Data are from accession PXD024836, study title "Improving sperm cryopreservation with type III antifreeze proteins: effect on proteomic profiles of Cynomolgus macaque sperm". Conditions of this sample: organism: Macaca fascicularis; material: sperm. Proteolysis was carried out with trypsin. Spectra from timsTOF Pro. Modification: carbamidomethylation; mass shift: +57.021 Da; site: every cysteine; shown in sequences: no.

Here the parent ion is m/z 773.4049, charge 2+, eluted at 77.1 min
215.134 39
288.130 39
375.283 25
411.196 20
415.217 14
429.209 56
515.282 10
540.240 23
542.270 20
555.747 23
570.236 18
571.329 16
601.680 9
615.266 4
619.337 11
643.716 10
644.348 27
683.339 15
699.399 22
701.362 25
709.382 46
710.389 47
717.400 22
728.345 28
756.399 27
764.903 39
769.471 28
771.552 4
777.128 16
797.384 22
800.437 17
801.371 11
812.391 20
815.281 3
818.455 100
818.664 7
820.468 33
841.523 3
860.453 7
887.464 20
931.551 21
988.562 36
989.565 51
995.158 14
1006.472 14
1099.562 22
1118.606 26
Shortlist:
1) ELWEGLTVDDIKK [0.90]
Formula: C70H112N16O23
Calculated monoisotopic mass: 1544.8086 Da
Error: -8.6 ppm
Share of listed intensity explained: 38%
Bond coverage: 5 of 12
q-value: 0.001
Residues whose order the peaks leave open: E1-W3, V8-K13
Ion assignments: [(818.455, "y7"), (429.209, "b3"), (215.134, "a2"), (764.903, "parent-NH3^2"), (988.562, "y9"), (728.345, "b6"), (540.240, "b4-H2O"), (717.400, "y6"), (699.399, "y6-H2O"), (931.551, "y8"), (411.196, "b3-H2O"), (800.437, "y7-H2O"), (615.266, "b5")]